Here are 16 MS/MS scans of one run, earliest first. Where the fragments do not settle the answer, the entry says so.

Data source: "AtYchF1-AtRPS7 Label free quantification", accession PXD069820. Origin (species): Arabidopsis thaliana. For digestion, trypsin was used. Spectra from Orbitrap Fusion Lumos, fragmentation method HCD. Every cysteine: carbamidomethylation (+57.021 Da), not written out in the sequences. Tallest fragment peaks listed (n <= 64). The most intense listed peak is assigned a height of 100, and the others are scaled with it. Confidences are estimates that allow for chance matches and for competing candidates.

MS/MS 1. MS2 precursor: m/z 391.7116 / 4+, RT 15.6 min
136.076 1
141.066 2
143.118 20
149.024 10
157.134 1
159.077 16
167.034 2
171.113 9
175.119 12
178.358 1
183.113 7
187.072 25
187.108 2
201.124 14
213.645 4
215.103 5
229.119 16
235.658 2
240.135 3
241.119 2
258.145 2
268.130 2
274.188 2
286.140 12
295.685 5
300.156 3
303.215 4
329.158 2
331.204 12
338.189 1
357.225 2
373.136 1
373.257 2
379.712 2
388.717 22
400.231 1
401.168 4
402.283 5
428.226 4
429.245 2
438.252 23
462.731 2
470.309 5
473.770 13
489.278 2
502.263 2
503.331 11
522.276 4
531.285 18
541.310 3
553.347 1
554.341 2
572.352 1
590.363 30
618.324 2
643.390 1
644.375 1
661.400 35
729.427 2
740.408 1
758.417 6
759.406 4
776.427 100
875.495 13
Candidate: GRDVIVAVDHGPNSK
Confidence: 0.90
Molecular formula: C66H110N22O22
Theoretical neutral mass: 1562.8165 Da
Precursor mass error: +0.5 ppm
Explained intensity: 3%
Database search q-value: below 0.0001
Fragment annotation: 329.158 b3+, 400.231 a4+, 428.226 b4+, 462.731 y9++, 502.263 y5+, 541.310 b5+
Probably co-isolated: IDAVDASTVKR/3 at m/z 392.22, with 175.119 y1+, 229.119 b2+, 300.156 b3+, 303.215 y2+, 402.283 y3+, 503.331 y4+, 590.363 y5+, 661.400 y6+, 776.427 y7+, 875.495 y8+

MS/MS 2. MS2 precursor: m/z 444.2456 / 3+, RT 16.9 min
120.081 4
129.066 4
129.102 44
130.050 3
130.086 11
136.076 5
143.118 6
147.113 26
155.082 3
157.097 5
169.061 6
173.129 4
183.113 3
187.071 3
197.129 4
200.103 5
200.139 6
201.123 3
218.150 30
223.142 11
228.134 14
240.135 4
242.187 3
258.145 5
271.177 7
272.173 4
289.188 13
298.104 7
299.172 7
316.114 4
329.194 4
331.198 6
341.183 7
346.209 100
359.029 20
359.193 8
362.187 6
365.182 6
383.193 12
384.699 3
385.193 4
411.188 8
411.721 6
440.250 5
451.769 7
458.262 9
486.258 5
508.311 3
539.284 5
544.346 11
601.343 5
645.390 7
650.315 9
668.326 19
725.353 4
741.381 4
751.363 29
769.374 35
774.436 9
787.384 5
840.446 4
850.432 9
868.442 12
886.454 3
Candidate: EGEIKETVVGAAK
Confidence: 0.99
Molecular formula: C57H99N15O21
Theoretical neutral mass: 1329.7140 Da
Precursor mass error: +0.7 ppm
Explained intensity: 74%
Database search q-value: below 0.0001
Fragment annotation: 129.066 internal-GA, 129.102 y1-H2O+, 130.086 y1-NH3+, 147.113 y1+, 157.097 internal-VG, 169.061 b2-H2O+, 187.071 b2+, 200.103 internal-GAA, 200.139 y2-H2O+, 201.123 y2-NH3+, 218.150 y2+, 223.142 y5++, 228.134 internal-VGA, 240.135 internal-KE-H2O, 242.187 internal-IK, 258.145 internal-KE, 271.177 y3-H2O+, 289.188 y3+, 298.104 b3-H2O+, 299.172 internal-VGAA, 316.114 b3+, 341.183 internal-KET-H2O, 346.209 y4+, 359.193 internal-KET, 385.193 b7-H2O++, 411.188 b4-H2O+, 451.769 y9++, 458.262 internal-KETV, 508.311 y10++, 539.284 b5-H2O+, 544.346 y6+, 601.343 y12++, 645.390 y7+, 668.326 b6-H2O+, 769.374 b7-H2O+, 774.436 y8+, 787.384 b7+, 868.442 b8-H2O+, 886.454 b8+

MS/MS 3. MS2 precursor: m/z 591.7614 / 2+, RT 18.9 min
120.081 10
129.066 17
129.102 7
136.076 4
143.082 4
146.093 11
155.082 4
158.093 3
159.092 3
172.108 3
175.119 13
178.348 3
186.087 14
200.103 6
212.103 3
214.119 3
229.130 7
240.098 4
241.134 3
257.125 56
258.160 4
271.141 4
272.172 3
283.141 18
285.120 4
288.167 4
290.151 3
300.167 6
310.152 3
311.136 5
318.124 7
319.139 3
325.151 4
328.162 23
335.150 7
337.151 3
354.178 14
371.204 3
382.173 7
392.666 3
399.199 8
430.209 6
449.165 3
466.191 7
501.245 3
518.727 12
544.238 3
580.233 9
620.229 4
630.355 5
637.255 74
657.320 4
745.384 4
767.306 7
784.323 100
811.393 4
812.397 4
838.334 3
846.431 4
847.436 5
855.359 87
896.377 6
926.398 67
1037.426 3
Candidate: AGQAAFGNMCR
Confidence: 0.99
Molecular formula: C47H75N17O15S2
Theoretical neutral mass: 1181.5070 Da
Precursor mass error: +1.1 ppm
Explained intensity: 78%
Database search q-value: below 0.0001
Fragment annotation: 120.081 imm F, 129.066 b2+, 143.082 internal-AA, 158.093 y1-NH3+, 172.108 internal-QA-CO, 175.119 y1+, 186.087 internal-GQ, 200.103 internal-QA, 229.130 a3+, 240.098 b3-NH3+, 257.125 b3+, 271.141 internal-QAA, 290.151 internal-AAF, 300.167 a4+, 310.152 b4-H2O+, 311.136 b4-NH3+, 318.124 y2-NH3+, 319.139 internal-FGN, 328.162 b4+, 335.150 y2+, 371.204 a5+, 382.173 b5-NH3+, 392.666 y6++, 399.199 b5+, 449.165 y3-NH3+, 466.191 y3+, 580.233 y4+, 620.229 y5-NH3+, 637.255 y5+, 784.323 y6+, 838.334 y7-NH3+, 855.359 y7+, 926.398 y8+, 1037.426 y9-NH3+
Probably co-isolated: KGENDLPGLTDTEKPR/3 at m/z 590.64, with 272.172 y2+, 544.238 b5+, 630.355 y5+, 657.320 b6+, 745.384 y6+, 811.393 b8+, 846.431 y7+

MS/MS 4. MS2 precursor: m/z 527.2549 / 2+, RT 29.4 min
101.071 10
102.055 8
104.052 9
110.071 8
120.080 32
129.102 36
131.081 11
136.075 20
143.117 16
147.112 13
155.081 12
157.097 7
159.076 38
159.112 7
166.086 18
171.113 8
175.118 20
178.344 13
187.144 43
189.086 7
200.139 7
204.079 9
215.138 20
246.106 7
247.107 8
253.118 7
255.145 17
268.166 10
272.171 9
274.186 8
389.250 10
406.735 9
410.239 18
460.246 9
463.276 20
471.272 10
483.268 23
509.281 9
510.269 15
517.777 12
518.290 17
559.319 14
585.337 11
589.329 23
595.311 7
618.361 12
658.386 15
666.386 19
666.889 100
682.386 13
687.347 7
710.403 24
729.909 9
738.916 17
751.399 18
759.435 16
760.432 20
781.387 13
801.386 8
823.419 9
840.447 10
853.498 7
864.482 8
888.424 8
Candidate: KGWVSENSF
Confidence: 0.90
Molecular formula: C48H68N12O15
Theoretical neutral mass: 1052.4927 Da
Precursor mass error: +2.4 ppm
Explained intensity: 10%
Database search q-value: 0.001
Fragment annotation: 102.055 imm E, 120.080 imm F, 166.086 y1+, 253.118 y2+, 471.272 b4+, 687.347 b6+, 801.386 b7+, 888.424 b8+

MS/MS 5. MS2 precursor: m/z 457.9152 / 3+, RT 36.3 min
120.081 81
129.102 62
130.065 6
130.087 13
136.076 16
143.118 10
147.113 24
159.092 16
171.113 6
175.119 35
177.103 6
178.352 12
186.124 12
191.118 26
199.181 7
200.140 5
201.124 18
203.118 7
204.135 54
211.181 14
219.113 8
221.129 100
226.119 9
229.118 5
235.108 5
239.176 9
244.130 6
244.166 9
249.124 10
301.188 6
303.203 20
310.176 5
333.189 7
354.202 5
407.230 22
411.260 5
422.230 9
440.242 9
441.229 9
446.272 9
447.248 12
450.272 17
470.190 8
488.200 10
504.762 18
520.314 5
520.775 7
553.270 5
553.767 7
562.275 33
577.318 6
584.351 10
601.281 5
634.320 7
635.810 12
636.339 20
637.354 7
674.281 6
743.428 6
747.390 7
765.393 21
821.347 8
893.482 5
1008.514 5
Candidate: AFLDYNKIPYK
Confidence: 0.99
Molecular formula: C67H98N14O17
Theoretical neutral mass: 1370.7234 Da
Precursor mass error: +0.2 ppm
Explained intensity: 29%
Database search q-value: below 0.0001
Fragment annotation: 120.081 imm F, 129.102 y1-H2O+, 130.087 y1-NH3+, 136.076 imm Y, 147.113 y1+, 191.118 a2+, 219.113 b2+, 310.176 y2+, 407.230 y3+, 520.314 y4+, 520.775 y8++, 577.318 y9++
Probably co-isolated: TFDDKEWFVGK/3 at m/z 457.89, with 204.135 y2+, 249.124 b2+, 303.203 y3+, 450.272 y4+, 765.393 y6+, 1008.514 y8+

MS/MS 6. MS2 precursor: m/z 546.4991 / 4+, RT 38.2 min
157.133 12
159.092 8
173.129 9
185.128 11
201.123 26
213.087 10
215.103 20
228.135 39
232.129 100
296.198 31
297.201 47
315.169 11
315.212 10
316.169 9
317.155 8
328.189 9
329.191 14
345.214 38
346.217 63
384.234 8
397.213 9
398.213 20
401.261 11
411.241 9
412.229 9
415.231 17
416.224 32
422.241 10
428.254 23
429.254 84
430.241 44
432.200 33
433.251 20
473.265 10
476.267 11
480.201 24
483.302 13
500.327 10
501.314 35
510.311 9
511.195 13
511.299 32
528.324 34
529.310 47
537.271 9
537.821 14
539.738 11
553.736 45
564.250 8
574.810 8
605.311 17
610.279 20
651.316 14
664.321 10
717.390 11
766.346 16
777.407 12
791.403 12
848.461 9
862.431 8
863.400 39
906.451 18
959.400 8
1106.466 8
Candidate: KECHCMLFLTPDNDFAGK
Confidence: 0.90
Molecular formula: C94H143N25O29S3
Theoretical neutral mass: 2181.9646 Da
Precursor mass error: +1.2 ppm
Explained intensity: 17%
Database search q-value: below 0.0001
Fragment annotation: 317.155 y6-H2O++, 422.241 y4+, 432.200 y8++, 480.201 b7++, 537.271 y5+, 553.736 b8++, 610.279 b9++, 651.316 y6+, 766.346 y7+, 863.400 y8+, 959.400 b7+, 1106.466 b8+

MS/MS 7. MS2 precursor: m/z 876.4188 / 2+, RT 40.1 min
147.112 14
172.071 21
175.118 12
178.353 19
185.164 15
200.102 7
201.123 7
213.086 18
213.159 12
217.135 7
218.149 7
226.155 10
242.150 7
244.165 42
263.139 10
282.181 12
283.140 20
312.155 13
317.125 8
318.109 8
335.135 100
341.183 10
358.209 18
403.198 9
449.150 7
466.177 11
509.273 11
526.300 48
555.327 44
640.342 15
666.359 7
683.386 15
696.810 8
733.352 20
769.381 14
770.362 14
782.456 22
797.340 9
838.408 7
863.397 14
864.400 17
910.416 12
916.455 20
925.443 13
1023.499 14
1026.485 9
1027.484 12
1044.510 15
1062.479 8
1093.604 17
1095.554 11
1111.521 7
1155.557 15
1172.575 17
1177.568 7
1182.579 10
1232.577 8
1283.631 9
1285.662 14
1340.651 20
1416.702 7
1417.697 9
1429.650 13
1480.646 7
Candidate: VLFCGICHTDLSMAK
Confidence: 0.90
Molecular formula: C75H122N20O22S3
Theoretical neutral mass: 1750.8205 Da
Precursor mass error: +1.5 ppm
Explained intensity: 8%
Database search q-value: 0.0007
Fragment annotation: 147.112 y1+, 185.164 a2+, 201.123 y2-NH3+, 213.159 b2+, 218.149 y2+, 696.810 y12++, 1062.479 y9+, 1232.577 y11+
Probably co-isolated: VTVLGTSGLSGSYVEQR/2 at m/z 876.96, with 175.118 y1+, 838.408 y7+, 925.443 y8+, 1182.579 y11+, 1340.651 y13+

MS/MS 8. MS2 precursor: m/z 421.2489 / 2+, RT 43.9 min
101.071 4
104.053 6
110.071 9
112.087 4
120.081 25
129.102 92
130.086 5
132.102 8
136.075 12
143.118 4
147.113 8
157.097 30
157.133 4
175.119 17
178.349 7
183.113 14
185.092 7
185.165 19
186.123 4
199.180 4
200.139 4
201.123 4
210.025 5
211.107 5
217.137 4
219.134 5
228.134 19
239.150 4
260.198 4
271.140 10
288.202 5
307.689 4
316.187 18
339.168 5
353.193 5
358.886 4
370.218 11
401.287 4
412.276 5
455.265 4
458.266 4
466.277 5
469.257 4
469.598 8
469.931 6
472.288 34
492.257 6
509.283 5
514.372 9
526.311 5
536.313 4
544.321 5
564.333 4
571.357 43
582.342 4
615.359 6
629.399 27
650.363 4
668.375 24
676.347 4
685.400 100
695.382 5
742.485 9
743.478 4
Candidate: NLAAIPSR
Confidence: 0.90
Molecular formula: C36H64N12O11
Theoretical neutral mass: 840.4818 Da
Precursor mass error: +1.8 ppm
Explained intensity: 13%
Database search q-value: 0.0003
Fragment annotation: 112.087 imm R-NH3, 175.119 y1+, 200.139 a2+, 211.107 b2-NH3+, 228.134 b2+, 307.689 y6++, 455.265 y4-NH3+, 472.288 y4+, 650.363 b7-NH3+

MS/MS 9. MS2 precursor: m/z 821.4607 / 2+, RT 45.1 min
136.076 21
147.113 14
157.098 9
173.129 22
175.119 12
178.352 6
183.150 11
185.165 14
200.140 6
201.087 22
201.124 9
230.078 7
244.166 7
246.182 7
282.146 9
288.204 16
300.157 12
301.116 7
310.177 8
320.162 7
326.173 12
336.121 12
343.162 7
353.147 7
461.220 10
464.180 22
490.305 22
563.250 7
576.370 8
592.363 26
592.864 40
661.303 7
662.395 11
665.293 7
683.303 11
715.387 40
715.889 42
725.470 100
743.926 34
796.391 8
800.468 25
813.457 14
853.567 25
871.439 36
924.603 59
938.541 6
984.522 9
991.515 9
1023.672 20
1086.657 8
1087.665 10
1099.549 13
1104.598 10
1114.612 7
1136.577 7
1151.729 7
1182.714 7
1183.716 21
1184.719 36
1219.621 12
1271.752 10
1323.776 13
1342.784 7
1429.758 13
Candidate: LVPLDLGNRPAWYK
Confidence: 0.90
Molecular formula: C78H120N20O19
Theoretical neutral mass: 1640.9039 Da
Precursor mass error: +1.8 ppm
Explained intensity: 18%
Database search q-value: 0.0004
Fragment annotation: 136.076 imm Y, 147.113 y1+, 185.165 a2+, 310.177 y2+, 715.387 y12++, 715.889 y12++ iso1, 991.515 y8+, 1104.598 y9+, 1219.621 y10+, 1429.758 y12+

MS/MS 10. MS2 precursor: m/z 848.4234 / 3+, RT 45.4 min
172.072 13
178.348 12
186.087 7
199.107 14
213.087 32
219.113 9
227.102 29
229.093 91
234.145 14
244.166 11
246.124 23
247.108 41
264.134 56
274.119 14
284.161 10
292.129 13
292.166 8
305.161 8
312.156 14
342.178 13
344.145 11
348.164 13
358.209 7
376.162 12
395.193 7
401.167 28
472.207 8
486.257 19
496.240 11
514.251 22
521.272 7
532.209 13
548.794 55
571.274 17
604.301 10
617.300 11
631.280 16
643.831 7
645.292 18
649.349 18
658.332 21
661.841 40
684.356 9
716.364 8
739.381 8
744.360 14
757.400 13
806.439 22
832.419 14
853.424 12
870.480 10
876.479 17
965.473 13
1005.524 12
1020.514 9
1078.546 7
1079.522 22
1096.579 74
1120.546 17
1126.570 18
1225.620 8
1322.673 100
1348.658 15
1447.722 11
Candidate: QYPDVTTYKVDIDEGGISNTISK
Confidence: 0.90
Molecular formula: C111H175N27O41
Theoretical neutral mass: 2542.2439 Da
Precursor mass error: +1.8 ppm
Explained intensity: 17%
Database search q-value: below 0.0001
Fragment annotation: 234.145 y2+, 264.134 a2+, 274.119 b2-H2O+, 292.129 b2+, 649.349 y6+, 876.479 y9+, 1005.524 y10+, 1120.546 y11+, 1126.570 y21++, 1348.658 y13+, 1447.722 y14+

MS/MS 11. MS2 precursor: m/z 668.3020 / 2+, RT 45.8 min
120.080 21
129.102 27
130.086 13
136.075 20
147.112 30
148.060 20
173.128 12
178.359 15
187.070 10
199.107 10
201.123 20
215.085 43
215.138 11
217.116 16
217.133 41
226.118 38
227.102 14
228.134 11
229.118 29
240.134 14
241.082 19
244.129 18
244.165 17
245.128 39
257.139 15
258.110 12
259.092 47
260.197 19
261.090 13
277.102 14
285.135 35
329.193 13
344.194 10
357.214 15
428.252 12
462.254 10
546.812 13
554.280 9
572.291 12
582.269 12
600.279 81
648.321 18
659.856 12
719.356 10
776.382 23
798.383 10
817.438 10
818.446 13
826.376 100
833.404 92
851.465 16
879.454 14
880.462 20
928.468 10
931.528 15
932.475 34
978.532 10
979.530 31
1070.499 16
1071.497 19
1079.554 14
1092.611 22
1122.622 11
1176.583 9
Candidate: VEITEVGEAMEE
Confidence: 0.90
Molecular formula: C55H90N12O24S
Theoretical neutral mass: 1334.5912 Da
Precursor mass error: -1.3 ppm
Explained intensity: 12%
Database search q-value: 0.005
Fragment annotation: 148.060 y1+, 201.123 a2+, 229.118 b2+, 259.092 y2-H2O+, 277.102 y2+, 554.280 b5-H2O+, 572.291 b5+, 928.468 b9+
Probably co-isolated: HFSLDPEPFVGGAGESDIK/3 at m/z 667.99, with 147.112 y1+, 260.197 y2+, 285.135 b2+, 462.254 y4+, 600.279 b5+, 648.321 y6+, 719.356 y7+, 776.382 y8+, 826.376 b7+, 1176.583 y12+

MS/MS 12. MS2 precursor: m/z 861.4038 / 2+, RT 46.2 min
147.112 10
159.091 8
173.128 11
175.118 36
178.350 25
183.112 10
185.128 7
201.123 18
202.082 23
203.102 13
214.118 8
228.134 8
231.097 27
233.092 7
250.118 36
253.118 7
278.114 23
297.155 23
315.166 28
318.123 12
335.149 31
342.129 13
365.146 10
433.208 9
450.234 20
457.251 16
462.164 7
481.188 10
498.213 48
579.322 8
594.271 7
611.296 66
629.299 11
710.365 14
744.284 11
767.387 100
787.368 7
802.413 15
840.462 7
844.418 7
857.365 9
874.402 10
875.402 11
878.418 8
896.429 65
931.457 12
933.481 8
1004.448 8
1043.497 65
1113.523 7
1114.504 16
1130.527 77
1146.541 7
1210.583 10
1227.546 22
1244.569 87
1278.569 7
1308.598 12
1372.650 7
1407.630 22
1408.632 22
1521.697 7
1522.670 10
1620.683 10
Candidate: LSNYNSFEGVLYCR
Confidence: 0.90
Molecular formula: C76H112N20O24S
Theoretical neutral mass: 1720.7879 Da
Precursor mass error: +3.0 ppm
Explained intensity: 69%
Fragment annotation: 173.128 a2+, 175.118 y1+, 183.112 b2-H2O+, 201.123 b2+, 202.082 internal-SN, 250.118 internal-NY-CO, 278.114 internal-NY, 297.155 b3-H2O+, 315.166 b3+, 318.123 y2-NH3+, 335.149 y2+, 365.146 internal-SNY, 433.208 internal-FEGV, 481.188 y3-NH3+, 498.213 y3+, 594.271 y4-NH3+, 611.296 y4+, 710.365 y5+, 767.387 y6+, 878.418 y7-H2O+, 896.429 y7+, 1043.497 y8+, 1130.527 y9+, 1227.546 y10-NH3+, 1244.569 y10+, 1407.630 y11+, 1408.632 y11+ iso1

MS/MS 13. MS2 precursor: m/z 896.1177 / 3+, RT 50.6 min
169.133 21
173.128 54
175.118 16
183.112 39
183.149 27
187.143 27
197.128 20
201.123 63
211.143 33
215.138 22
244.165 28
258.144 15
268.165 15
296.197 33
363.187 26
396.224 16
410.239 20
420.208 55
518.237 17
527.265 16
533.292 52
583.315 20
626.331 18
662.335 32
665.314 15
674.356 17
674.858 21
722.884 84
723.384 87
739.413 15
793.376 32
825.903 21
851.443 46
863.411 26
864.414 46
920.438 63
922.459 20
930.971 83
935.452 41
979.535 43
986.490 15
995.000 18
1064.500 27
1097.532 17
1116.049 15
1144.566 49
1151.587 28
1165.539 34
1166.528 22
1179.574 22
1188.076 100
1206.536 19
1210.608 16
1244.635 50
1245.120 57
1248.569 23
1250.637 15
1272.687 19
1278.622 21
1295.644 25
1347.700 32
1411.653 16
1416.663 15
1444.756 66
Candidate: LPVAQMVCNQTPPVGDKPSLMTFR
Confidence: 0.90
Molecular formula: C117H192N32O34S3
Theoretical neutral mass: 2685.3441 Da
Precursor mass error: -4.8 ppm
Explained intensity: 30%
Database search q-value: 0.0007
Fragment annotation: 175.118 y1+, 183.149 a2+, 211.143 b2+, 268.165 internal-PVA, 396.224 internal-PVAQ, 527.265 internal-PVAQM, 626.331 internal-PVAQMV, 674.356 y12++, 674.858 y12++ iso1, 722.884 y13++, 723.384 y13++ iso1, 739.413 b7+, 851.443 y7+, 979.535 y8+, 1151.587 y10+, 1250.637 y11+, 1278.622 y23-NH3++, 1347.700 y12+, 1444.756 y13+
Probably co-isolated: VTLSGNQQPIRTDITEAAMELGSEK/3 at m/z 896.79, with 201.123 b2+, 363.187 y3+, 420.208 y4+, 533.292 y5+, 662.335 y6+, 793.376 y7+, 864.414 y8+, 935.452 y9+, 1165.539 y11+

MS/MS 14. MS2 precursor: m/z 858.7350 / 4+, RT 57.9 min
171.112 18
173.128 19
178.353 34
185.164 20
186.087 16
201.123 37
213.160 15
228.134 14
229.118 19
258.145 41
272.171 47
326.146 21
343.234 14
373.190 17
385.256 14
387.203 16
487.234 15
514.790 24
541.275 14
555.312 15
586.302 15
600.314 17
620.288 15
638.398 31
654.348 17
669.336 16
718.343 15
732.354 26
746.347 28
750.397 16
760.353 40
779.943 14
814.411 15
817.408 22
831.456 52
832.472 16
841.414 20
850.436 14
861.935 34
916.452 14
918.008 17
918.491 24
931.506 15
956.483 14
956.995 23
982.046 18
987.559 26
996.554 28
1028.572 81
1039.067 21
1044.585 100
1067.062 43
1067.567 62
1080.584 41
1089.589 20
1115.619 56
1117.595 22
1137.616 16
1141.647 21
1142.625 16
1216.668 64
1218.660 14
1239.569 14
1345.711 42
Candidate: RVTLPAPLNFVNVHLYQNTILPTQQGGLISK
Confidence: 0.90
Molecular formula: C157H255N43O43
Theoretical neutral mass: 3430.9089 Da
Precursor mass error: +0.6 ppm
Explained intensity: 19%
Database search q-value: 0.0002
Fragment annotation: 514.790 y10++, 638.398 b6+, 779.943 b14++, 918.008 b16++, 931.506 y9+, 982.046 b17++, 1028.572 y10+, 1039.067 b18++, 1080.584 b19-H2O++, 1089.589 b19++, 1137.616 b20-NH3++, 1141.647 y11+

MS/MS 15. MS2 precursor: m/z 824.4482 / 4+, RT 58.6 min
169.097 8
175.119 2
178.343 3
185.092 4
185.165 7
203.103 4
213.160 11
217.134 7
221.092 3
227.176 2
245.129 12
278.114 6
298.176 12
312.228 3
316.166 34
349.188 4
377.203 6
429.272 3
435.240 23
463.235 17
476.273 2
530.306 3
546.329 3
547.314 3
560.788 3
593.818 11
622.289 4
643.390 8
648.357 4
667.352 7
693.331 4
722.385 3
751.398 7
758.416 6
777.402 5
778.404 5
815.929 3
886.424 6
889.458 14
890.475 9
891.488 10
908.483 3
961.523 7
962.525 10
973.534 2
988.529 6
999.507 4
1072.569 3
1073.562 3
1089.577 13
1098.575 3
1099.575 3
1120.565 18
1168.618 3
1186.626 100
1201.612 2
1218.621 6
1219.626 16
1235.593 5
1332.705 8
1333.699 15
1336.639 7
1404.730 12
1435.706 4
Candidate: YGGVGAAIEYAVLHLKVENIVVIGHSACGGIK
Confidence: 0.60
Alternative assignments: another sequence or form [0.40]
Fragment annotation: 221.092 b2+, 278.114 b3+, 886.424 y9+, 973.534 y28+++, 999.507 y10+, 1098.575 y11+, 1099.575 y11+ iso1
Probably co-isolated: TTLLEQALETAVTEK/2 at m/z 823.95, with 203.103 b2+, 377.203 y3+, 429.272 b4+, 476.273 y4+, 547.314 y5+, 648.357 y6+, 777.402 y7+, 961.523 y9+, 1089.577 y10+, 1218.621 y11+

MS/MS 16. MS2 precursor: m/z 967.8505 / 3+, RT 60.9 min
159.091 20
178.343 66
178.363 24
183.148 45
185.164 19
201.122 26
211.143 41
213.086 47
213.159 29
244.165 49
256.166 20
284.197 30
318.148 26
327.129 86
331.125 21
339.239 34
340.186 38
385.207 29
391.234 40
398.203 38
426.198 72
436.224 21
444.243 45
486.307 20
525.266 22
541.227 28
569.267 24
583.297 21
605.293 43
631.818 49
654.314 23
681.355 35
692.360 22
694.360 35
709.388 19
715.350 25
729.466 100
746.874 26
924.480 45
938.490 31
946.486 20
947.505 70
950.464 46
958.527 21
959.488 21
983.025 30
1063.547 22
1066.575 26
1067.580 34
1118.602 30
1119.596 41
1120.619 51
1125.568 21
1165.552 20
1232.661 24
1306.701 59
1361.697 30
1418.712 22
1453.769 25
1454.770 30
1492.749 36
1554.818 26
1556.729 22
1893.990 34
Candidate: IDPDNVVLAAPLETFGEYEVPLKFPK
Confidence: 0.90
Molecular formula: C137H209N29O40
Theoretical neutral mass: 2900.5212 Da
Precursor mass error: +2.9 ppm
Explained intensity: 42%
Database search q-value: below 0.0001
Fragment annotation: 201.122 a2+, 244.165 y2+, 256.166 internal-LAA, 284.197 internal-VLA, 327.129 internal-PDN, 339.239 internal-PLK, 340.186 internal-PLE, 391.234 y3+, 426.198 internal-PDNV, 486.307 internal-PLKF, 525.266 internal-PDNVV, 654.314 b6+, 729.466 y6+, 938.490 y16-H2O++, 947.505 y16++, 983.025 y17++, 1066.575 y19-NH3++, 1232.661 y10-NH3+, 1306.701 y11+, 1453.769 y12+, 1454.770 y12+ iso1, 1554.818 y13+, 1893.990 y16+